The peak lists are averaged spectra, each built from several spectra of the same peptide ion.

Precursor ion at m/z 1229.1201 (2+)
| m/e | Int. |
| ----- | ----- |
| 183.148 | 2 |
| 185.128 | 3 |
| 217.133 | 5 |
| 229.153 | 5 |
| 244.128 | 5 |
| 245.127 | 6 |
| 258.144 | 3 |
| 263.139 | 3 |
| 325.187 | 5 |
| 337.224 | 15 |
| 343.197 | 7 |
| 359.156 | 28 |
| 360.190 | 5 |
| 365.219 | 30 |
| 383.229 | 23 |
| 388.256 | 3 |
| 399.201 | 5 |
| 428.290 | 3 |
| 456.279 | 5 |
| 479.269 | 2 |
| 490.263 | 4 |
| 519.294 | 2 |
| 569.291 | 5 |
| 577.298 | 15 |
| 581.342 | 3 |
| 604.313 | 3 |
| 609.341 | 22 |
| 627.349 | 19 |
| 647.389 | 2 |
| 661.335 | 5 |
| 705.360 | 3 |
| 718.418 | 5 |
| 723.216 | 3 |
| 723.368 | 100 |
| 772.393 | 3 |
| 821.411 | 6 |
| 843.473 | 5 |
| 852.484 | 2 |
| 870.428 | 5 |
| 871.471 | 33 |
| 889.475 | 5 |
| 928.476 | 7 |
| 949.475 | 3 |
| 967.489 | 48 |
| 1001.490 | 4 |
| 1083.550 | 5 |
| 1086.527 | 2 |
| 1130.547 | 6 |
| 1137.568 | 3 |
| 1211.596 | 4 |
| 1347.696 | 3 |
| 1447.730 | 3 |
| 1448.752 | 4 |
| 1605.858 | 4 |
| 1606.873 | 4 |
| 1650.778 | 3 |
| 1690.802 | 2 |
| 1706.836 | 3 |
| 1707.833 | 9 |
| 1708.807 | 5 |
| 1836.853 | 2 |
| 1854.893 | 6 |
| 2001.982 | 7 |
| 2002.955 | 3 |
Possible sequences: {"AITGIFFGSDTGNTEN[+0.9840]IAKMIQK": "50%", "AITGIFFGSDTGN[+0.9840]TENIAKMIQK": "40%"}
Source protein: Flavodoxin 1 (fldA, P61949)
Residues: 2-24
Protein's organism: Escherichia coli
Annotation, assuming the first:
ion	m/z
y3	388.256
y4	519.294
y5	647.389
y6	718.418
y12	1347.696
y13	1448.752
y15	1650.778
y16	1707.833
y17	1854.893
y18	2001.982
y18^2+	1001.490
y20^2+	1086.527
b2	185.128
b4	343.197
b5	456.279
y2-NH3	258.144
y16-NH3	1690.802
y17-H2O	1836.853
b4-H2O	325.187
b21-NH3^2+	1083.550
a5	428.290
y18 13C	2002.955

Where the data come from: The sample was prepared from Escherichia coli. Fragmentation = HCD.